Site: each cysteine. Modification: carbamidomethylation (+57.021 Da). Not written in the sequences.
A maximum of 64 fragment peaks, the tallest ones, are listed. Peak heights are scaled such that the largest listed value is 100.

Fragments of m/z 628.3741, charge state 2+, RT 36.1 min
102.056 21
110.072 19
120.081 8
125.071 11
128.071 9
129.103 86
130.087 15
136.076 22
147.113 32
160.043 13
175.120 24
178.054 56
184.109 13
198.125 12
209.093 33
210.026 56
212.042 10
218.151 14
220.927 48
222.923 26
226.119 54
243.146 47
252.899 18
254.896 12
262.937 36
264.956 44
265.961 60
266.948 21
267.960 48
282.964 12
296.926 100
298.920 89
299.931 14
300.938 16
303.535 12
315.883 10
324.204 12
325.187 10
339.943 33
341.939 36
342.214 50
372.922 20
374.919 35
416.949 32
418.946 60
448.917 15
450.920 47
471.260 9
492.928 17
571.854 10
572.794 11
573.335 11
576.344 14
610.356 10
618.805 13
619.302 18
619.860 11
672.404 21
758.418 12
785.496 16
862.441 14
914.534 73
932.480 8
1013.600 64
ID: unassigned
Measured neutral mass: 1254.734 Da

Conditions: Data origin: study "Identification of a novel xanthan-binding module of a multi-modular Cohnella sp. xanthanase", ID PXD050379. Sample source (organism): Cohnella sp. A xanthan-degrading Cohnella sp. isolate from spoiled food thickener was grown on LB, glucose mineral medium or xanthan mineral medium. Culture supernatant secretomes (three biological replicates per medium) were compared by label-free proteomics to find xanthan-induced enzymes, leading to the xanthanase CspXan9 and its novel CBM66 xanthan-binding module. Conditions of this sample: strain: 56 VKM B-36720; genome: JAZDQE000000000; material: culture supernatant (secretome); extract: in-gel tryptic digest. Proteins were digested with trypsin. Fragment spectra were generated by HCD and measured on Q Exactive HF.